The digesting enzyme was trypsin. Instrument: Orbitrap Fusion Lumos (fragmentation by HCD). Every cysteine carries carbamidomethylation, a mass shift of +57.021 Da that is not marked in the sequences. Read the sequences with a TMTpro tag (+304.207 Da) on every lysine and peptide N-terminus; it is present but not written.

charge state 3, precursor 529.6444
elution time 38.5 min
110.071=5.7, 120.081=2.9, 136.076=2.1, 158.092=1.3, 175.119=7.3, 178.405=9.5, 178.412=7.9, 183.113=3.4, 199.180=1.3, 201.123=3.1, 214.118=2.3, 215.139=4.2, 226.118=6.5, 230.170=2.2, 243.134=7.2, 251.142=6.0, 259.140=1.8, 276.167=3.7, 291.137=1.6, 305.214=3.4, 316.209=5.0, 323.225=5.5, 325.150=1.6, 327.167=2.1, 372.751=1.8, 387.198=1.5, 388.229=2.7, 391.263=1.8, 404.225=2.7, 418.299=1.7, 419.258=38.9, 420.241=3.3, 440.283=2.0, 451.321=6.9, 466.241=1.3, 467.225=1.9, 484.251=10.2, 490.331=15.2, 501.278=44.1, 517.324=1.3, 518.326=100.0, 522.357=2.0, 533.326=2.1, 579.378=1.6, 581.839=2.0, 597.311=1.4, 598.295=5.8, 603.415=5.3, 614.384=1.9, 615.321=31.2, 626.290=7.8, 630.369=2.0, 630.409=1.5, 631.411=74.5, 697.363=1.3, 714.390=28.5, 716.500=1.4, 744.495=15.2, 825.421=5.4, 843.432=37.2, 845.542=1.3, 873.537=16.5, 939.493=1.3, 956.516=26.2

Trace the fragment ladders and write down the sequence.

The precursor has m/z 529.6444 and charge 3+, which gives a neutral mass of 1585.911 Da.

y-ion ladder, read starting at the C-terminus, from H2O plus a proton (19.018):
y1 175.119: +156.101 = R
y2 276.167: +101.048 = T
y3 404.225: +128.058 = Q
y4 501.278: +97.053 = P
y5 615.321: +114.043 = N
y6 714.390: +99.069 = V
y7 843.432: +129.042 = E
y8 956.516: +113.084 = L/I
What is left from the last y ion to MH+: 630.40 = an unread stretch

For the b series, read from the N-terminus and start from a proton (1.007):
b1 419.258: +418.251 = N with the terminal +304.21
b2 518.326: +99.068 = V
b3 631.411: +113.085 = L/I
b4 744.495: +113.084 = L/I
b5 873.537: +129.042 = E

matched_peptide = NVLIEVNPQTR; calculated_mass = 1585.911 Da. The mass differences alone cannot distinguish L from I.

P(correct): 99%
Assigned peaks: [(175.119, "y1"), (276.167, "y2"), (404.225, "y3"), (501.278, "y4"), (251.142, "y4^2"), (615.321, "y5"), (714.390, "y6"), (843.432, "y7"), (956.516, "y8"), (419.258, "b1"), (518.326, "b2"), (631.411, "b3"), (744.495, "b4"), (873.537, "b5"), (158.092, "y1-17"), (259.140, "y2-17"), (387.198, "y3-17"), (484.251, "y4-17"), (597.311, "y5-18"), (598.295, "y5-17"), (697.363, "y6-17"), (825.421, "y7-18"), (939.493, "y8-17"), (614.384, "b3-17"), (391.263, "a1"), (490.331, "a2"), (603.415, "a3"), (716.500, "a4"), (845.542, "a5"), (214.118, "int VN"), (215.139, "int IE-28"), (226.118, "int PQ"), (243.134, "int IE"), (327.167, "int PQT"), (305.214, "intact tag")]